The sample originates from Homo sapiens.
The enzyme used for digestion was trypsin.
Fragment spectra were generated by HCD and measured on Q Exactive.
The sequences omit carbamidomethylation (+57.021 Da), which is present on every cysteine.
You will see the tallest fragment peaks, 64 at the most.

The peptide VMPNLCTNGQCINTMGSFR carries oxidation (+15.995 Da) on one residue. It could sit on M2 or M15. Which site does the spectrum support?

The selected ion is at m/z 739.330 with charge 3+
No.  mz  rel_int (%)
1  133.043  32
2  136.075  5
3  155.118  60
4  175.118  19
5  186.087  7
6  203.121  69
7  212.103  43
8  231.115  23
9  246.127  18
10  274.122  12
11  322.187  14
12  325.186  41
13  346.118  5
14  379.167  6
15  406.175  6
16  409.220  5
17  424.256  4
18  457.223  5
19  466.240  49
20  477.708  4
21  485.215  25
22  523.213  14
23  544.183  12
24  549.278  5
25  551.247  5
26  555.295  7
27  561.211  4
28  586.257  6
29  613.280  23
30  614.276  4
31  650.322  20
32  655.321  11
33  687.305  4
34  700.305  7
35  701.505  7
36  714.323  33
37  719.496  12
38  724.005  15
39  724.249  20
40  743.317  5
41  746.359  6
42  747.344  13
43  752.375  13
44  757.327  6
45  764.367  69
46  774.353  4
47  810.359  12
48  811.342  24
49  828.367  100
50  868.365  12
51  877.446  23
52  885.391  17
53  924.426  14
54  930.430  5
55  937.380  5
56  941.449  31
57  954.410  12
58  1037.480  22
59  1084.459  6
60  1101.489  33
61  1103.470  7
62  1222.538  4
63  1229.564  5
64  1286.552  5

When tested against y6 at 714.323, y7 at 828.367 and y9 at 1101.489, the placement at M15 holds and the placement at M2 does not. Site = M15; peptide = VMPNLCTNGQCINTM[Oxidation]GSFR.

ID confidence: firm, 99%
Interpreted peaks: y7 = 828.367, a2 = 203.121, y7-CH4SO = 764.367, y4 = 466.240, PN internal = 212.103, PNL internal = 325.186, y9 = 1101.489, y6 = 714.323, Imm-C(cam) = 133.043, y8 = 941.449, PNLC internal = 485.215, y7-NH3 = 811.342, y8-CH4SO = 877.446, b2 = 231.115, y5 = 613.280, y9-CH4SO = 1037.480, y6-CH4SO = 650.322, y1 = 175.118, LC-CO internal = 246.127, y2 = 322.187, y8-NH3 = 924.426, LC internal = 274.122, y7-H2O = 810.359, PNLCTN internal = 700.305, GQ internal = 186.087, b5 = 555.295, y9-NH3 = 1084.459, y7-NH3 2+ = 406.175, GQC internal = 346.118, b8 = 930.430, y9 2+ = 551.247, y3 = 409.220, y11 = 1286.552, y5-CH4SO = 549.278